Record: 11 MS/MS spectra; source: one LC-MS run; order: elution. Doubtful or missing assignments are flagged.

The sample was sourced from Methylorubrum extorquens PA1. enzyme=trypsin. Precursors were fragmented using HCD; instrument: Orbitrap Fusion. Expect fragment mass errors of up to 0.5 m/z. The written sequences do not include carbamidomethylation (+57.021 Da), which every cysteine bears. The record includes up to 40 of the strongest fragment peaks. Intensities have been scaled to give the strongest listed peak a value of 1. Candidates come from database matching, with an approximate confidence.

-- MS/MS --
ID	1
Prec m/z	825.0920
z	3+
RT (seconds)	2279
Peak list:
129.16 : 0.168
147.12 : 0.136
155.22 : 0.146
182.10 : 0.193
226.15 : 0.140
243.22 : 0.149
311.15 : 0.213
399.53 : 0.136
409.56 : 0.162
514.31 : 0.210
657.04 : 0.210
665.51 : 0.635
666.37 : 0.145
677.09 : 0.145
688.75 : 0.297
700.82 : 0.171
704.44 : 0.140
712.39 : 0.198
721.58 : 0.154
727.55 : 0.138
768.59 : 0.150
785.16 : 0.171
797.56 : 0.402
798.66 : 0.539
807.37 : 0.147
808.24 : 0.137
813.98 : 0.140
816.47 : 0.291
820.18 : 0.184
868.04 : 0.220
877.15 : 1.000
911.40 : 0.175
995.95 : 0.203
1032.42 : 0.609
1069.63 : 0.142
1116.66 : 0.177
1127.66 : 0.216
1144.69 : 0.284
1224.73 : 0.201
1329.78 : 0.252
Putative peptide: no confident match

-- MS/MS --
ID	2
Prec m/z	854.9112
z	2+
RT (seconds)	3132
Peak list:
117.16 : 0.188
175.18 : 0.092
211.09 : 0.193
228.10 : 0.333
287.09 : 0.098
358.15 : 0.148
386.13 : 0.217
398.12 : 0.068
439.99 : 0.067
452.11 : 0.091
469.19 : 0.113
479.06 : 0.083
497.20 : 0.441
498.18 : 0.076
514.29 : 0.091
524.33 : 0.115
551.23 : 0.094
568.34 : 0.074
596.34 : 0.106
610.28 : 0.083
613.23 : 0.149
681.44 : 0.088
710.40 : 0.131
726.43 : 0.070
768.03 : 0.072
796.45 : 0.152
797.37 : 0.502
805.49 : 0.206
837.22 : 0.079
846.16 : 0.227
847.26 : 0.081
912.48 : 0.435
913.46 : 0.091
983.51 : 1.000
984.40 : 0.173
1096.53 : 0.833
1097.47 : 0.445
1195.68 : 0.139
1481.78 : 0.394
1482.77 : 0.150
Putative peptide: VQN[+0.9840]GNVIADSGESYVR (confidence 0.95)
Marked peaks: y_1 = 175.18, b_2-17 = 211.09, b_2 = 228.10, b_5-17 = 497.20, b_5-17 isotope = 498.18, b_5 = 514.29, y_4 = 524.33, b_6-17 = 596.34, b_6 = 613.23, y_6 = 710.40, b_7 = 726.43, y_15-18(2+) = 796.45, y_7 = 797.37, y_15(2+) = 805.49, prec-18(2+) = 846.16, y_8 = 912.48, y_8 isotope = 913.46, y_9 = 983.51, y_9 isotope = 984.40, y_10 = 1096.53, y_10 isotope = 1097.47, y_11 = 1195.68, y_14 = 1481.78, y_14 isotope = 1482.77

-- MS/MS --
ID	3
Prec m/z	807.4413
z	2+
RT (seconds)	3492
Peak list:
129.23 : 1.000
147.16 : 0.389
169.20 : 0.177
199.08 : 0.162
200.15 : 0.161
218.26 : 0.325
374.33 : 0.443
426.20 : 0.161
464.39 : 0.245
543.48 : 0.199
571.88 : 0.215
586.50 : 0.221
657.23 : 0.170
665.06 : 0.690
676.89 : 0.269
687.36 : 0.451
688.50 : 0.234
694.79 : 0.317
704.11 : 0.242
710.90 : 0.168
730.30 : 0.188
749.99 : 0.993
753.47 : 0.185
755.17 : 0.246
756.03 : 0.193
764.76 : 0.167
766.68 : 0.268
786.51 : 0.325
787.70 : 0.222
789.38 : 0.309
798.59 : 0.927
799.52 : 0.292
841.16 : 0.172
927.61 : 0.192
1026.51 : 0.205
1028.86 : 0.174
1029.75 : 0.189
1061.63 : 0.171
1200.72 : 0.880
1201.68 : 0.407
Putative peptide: DGLKGDELVVVN[+0.9840]GVAK (confidence 0.98)
Marked peaks: y_1-18 = 129.23, y_1 = 147.16, y_2 = 218.26, y_4 = 374.33, b_9(2+) = 464.39, b_6 = 586.50, y_13(2+) = 665.06, y_7 = 687.36, y_7 isotope = 688.50, y_15(2+) = 749.99, y_8 = 786.51, prec-18(2+) = 798.59, b_9 = 927.61, b_10 = 1026.51, y_12 = 1200.72, y_12 isotope = 1201.68

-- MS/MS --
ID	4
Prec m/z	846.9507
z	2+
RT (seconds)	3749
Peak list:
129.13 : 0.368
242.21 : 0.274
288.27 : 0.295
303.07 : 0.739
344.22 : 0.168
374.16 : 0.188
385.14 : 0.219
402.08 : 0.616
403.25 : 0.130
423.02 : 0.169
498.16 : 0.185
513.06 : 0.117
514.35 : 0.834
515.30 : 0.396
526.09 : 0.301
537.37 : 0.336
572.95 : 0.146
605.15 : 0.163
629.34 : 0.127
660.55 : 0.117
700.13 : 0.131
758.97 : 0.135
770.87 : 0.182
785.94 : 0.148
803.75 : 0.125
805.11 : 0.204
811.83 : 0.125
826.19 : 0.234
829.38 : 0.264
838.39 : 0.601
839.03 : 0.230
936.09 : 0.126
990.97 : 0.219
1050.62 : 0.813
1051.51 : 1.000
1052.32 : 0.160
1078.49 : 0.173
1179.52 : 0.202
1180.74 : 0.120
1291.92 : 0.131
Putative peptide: [+43.0058]-SDGVIKPPAGVDPEIR (confidence 0.40)
Marked peaks: y_2 = 288.27, b_3 = 303.07, a_4 = 374.16, b_4-17 = 385.14, b_4 = 402.08, b_4 isotope = 403.25, y_4 = 514.35, y_10(2+) = 526.09, y_5 = 629.34, prec-18(2+) = 838.39, y_10 = 1050.62, b_12 = 1179.52, y_12 = 1291.92

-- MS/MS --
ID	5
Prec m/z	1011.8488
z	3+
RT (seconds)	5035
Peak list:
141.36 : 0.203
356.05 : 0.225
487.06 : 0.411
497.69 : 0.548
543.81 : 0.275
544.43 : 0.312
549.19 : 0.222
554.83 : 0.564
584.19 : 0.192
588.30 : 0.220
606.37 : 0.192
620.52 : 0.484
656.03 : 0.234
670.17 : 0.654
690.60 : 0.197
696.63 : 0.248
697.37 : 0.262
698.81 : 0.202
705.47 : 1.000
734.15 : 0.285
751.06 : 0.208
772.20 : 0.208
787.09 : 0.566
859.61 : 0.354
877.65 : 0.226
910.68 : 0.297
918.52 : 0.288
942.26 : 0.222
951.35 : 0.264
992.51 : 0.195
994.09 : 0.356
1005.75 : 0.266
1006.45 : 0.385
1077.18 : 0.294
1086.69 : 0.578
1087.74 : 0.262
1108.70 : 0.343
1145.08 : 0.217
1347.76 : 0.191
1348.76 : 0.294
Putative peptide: RLAQPEEVANMVAYLCTPAASATTGAALR via the M+1 peak (confidence 0.90)
Marked peaks: y_5 = 487.06, b_9(2+) = 497.69, y_12(2+) = 543.81, b_5-17 = 549.19, b_10(2+) = 554.83, y_6 = 588.30, b_11(2+) = 620.52, b_12(2+) = 670.17, b_13(2+) = 705.47, b_14(2+) = 787.09, y_10 = 918.52, prec-18(3+) = 1005.75, y_12 = 1086.69, y_12 isotope = 1087.74, b_10 = 1108.70, y_14 = 1347.76

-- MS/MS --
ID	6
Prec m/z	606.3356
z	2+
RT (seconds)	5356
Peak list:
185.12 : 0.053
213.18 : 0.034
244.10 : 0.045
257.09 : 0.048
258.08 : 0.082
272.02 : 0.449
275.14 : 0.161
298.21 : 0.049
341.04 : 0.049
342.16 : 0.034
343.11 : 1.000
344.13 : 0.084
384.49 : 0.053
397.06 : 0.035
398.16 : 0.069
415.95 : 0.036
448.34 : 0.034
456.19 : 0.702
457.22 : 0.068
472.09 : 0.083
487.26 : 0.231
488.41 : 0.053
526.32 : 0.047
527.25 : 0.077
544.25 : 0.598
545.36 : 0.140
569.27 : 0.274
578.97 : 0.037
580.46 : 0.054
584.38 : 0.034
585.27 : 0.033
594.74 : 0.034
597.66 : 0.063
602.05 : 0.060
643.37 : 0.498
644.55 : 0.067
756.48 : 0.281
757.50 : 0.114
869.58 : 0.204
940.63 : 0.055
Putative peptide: [+43.0058]-DLALLVGPDQK (confidence 0.90)
Marked peaks: a_2 = 244.10, y_2-18 = 257.09, y_2-17 = 258.08, b_2 = 272.02, y_2 = 275.14, b_3 = 343.11, b_4 = 456.19, b_4 isotope = 457.22, y_4 = 487.26, y_4 isotope = 488.41, y_5-18 = 526.32, y_5 = 544.25, y_5 isotope = 545.36, b_5 = 569.27, y_6 = 643.37, y_6 isotope = 644.55, y_7 = 756.48, y_7 isotope = 757.50, y_8 = 869.58, y_9 = 940.63

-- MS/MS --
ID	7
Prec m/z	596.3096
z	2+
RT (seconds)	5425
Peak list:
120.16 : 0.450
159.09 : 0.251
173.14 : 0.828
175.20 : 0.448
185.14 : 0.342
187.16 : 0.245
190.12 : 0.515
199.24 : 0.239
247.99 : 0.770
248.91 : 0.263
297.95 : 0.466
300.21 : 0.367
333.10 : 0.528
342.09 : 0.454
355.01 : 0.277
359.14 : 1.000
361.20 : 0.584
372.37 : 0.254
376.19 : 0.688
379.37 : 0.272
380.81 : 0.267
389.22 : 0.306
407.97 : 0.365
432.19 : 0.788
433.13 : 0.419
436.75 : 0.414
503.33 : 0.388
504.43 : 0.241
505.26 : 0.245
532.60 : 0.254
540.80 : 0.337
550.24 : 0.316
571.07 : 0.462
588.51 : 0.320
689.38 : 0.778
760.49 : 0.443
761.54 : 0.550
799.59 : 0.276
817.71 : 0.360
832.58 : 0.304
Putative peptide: [+43.0058]-GFIAAAIDQSR (confidence 0.90)
Marked peaks: immonium F = 120.16, y_1 = 175.20, b_2 = 247.99, a_3 = 333.10, b_3 = 361.20, y_7(2+) = 380.81, b_4 = 432.19, b_5 = 503.33, y_4 = 505.26, y_6 = 689.38, y_7 = 760.49

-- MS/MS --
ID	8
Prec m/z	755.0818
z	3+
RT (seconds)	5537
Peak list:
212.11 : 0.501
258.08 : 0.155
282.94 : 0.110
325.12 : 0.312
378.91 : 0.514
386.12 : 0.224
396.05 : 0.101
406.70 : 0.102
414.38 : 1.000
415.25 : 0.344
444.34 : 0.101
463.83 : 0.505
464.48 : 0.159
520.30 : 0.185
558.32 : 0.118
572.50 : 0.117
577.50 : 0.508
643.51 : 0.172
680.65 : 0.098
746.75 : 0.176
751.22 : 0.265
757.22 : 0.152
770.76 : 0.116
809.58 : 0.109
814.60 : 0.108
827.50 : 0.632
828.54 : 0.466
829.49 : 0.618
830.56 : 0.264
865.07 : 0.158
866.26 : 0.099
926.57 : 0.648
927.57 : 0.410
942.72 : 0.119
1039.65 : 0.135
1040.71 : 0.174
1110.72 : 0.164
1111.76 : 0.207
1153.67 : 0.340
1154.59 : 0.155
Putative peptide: HGFTSLLAVIAPNLPCKPNTL (confidence 0.99)
Marked peaks: b_7(2+) = 378.91, b_8(2+) = 414.38, y_4 = 444.34, b_9(2+) = 463.83, b_10(2+) = 520.30, y_5 = 572.50, y_10(2+) = 577.50, b_6 = 643.51, b_8-18 = 809.58, b_8 = 827.50, y_7 = 829.49, y_7 isotope = 830.56, b_9 = 926.57, b_9 isotope = 927.57, b_10 = 1039.65, b_11 = 1110.72, y_10 = 1153.67, y_10 isotope = 1154.59

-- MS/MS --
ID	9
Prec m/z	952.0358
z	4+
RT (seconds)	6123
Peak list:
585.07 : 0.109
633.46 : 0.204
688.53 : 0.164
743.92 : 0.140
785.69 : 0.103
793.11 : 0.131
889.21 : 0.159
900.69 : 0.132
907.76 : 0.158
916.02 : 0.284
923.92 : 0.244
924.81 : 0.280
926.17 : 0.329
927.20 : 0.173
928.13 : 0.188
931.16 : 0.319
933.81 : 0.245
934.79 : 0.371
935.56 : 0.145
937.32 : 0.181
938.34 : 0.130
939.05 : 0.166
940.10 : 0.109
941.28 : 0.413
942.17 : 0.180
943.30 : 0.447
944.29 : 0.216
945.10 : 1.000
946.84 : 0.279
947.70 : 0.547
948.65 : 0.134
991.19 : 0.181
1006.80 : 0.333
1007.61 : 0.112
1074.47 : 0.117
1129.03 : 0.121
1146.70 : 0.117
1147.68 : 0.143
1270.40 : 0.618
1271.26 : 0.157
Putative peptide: none found

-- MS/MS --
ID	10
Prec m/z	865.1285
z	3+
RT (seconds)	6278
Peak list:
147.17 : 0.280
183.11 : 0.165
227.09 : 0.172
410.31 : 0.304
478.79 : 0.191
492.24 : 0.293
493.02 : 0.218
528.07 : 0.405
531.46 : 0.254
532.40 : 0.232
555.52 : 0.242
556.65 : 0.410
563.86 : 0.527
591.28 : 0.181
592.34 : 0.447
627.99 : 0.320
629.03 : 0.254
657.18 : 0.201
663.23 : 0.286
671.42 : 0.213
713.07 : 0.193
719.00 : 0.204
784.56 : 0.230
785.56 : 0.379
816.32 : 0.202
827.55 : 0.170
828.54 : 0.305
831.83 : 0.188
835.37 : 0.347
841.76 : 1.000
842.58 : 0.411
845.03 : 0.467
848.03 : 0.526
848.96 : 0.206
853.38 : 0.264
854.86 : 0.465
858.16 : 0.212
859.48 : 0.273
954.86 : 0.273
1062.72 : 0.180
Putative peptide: [+43.0058]-GVPIFKPEEAAAAADELGGPVWVVK (confidence 0.25)
Marked peaks: y_1 = 147.17, b_4 = 410.31, y_4 = 531.46, b_10(2+) = 556.65, b_13(2+) = 663.23, y_7 = 784.56, y_24(3+) = 831.83, y_8 or y_17(2+) = 841.76, prec-18(3+) = 859.48, y_9 or y_19(2+) = 954.86

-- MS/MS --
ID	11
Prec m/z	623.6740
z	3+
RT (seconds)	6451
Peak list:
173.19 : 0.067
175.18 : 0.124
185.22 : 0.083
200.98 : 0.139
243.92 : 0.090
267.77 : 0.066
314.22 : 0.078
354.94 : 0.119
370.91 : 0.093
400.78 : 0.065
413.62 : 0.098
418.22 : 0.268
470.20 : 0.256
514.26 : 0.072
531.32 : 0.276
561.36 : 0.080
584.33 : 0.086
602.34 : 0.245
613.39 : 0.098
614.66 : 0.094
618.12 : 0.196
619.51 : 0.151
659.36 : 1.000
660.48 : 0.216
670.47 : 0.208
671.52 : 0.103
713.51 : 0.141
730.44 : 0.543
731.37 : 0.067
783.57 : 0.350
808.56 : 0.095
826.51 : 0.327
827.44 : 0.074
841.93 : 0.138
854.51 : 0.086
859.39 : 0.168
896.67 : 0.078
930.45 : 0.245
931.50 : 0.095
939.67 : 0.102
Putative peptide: not identified